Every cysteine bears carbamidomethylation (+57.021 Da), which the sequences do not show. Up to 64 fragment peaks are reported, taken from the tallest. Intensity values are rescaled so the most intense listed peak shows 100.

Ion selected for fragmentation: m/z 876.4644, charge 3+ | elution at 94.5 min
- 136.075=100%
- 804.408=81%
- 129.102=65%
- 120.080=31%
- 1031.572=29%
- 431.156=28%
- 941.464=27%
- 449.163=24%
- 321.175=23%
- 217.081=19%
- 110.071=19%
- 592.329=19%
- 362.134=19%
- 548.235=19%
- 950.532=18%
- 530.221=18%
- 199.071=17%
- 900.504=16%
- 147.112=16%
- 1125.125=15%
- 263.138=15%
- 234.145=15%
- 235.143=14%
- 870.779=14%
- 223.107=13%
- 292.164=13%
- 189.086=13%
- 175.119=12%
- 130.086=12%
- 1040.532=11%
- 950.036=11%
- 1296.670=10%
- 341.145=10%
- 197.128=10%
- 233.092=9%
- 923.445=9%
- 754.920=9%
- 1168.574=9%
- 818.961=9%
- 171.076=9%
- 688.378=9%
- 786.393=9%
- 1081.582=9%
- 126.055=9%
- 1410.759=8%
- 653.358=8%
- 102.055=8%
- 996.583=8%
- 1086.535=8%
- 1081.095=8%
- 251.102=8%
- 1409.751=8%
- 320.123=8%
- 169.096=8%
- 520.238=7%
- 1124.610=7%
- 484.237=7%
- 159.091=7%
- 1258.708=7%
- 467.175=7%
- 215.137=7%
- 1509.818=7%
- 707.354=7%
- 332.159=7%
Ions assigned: imm. Y 136.075 | y8 804.408 | y1-H2O 129.102 | y18(2+) 1031.572 | y9 941.464 | b4-H2O 449.163 | y3 321.175 | b2 217.081 | imm. H 110.071 | y6 592.329 | b3-H2O 362.134 | b5-H2O 548.235 | y17(2+) isotope 950.532 | b2-H2O 199.071 | y16(2+) 900.504 | y1 147.112 | int(VY) 263.138 | y2 234.145 | int(VY-CO) 235.143 | prec-NH3(3+) 870.779 | int(SY-CO) 223.107 | int(YK) 292.164 | a2 189.086 | y1-NH3 130.086 | y10 1040.532 | y17(2+) 950.036 | y12 1296.670 | int(SY-H2O) 233.092 | y9-H2O 923.445 | y14(2+) 754.920 | y11 1168.574 | y15(2+) 818.961 | y8-H2O 786.393 | y13 isotope 1410.759 | a1 102.055 | y19(2+) 1081.095 | int(SY) 251.102 | y13 1409.751 | y20(2+) 1124.610 | int(PDTGI) 484.237 | b4 467.175 | y7 707.354
Best hit: ESYSVYVYKVLKQVHPDTGISSK (confidence 0.99)
Modified residues: none
Molecular formula: C120H187N29O37
Precursor error: +2.7 ppm
Intensity explained: 76%
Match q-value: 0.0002
Order not fixed by the main ion series: E1-S2, T18-I20

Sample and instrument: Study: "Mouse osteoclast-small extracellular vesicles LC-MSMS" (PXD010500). The sample under study is from Mus musculus. Proteomic profiling of small extracellular vesicles secreted by maturing osteoclasts differentiated from the mouse RAW264.7 cell line with RANKL and M-CSF. A single run of the vesicle fraction was analyzed to catalogue vesicle proteins. Conditions of this sample: strain: RAW264.7; material: small extracellular vesicles from maturing osteoclasts; treatment: RANKL 100 ng/mL and M-CSF 10 ng/mL; medium: alpha-MEM with 10% FBS; extract: 100,000 g pellet, tryptic digest. enzyme=trypsin. Mass spectrometer: Q Exactive.